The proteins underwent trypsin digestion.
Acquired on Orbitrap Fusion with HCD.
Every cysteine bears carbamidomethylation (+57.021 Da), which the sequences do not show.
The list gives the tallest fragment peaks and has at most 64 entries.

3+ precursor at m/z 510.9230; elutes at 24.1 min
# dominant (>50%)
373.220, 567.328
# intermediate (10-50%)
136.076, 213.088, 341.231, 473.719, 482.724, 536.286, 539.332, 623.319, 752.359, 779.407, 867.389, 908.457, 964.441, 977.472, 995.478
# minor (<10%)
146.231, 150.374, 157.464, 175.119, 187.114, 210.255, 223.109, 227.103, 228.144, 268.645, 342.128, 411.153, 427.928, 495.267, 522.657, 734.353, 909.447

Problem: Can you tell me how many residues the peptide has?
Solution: Residue count: 13.

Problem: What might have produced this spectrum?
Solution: ARIPEPDESYPTR - almost certain

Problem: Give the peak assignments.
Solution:
ion	m/z
y1+	175.119
y3+	373.220
y3++	187.114
y4+	536.286
y4++	268.645
y5+	623.319
y6+	752.359
y7+	867.389
y8+	964.441
y8++	482.724
b2+	228.144
b3+	341.231
b5+	567.328
b7+	779.407
b8+	908.457
b9+	995.478
y6-H2O+	734.353
y8-H2O++	473.719
b9-H2O+	977.472
a5+	539.332
internal PD	213.088
internal PE	227.103
internal EPD	342.128
imm. Y	136.076

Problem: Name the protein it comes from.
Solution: Protease 2 (ptrB, A0A0D8FYJ7), residues 105 to 117.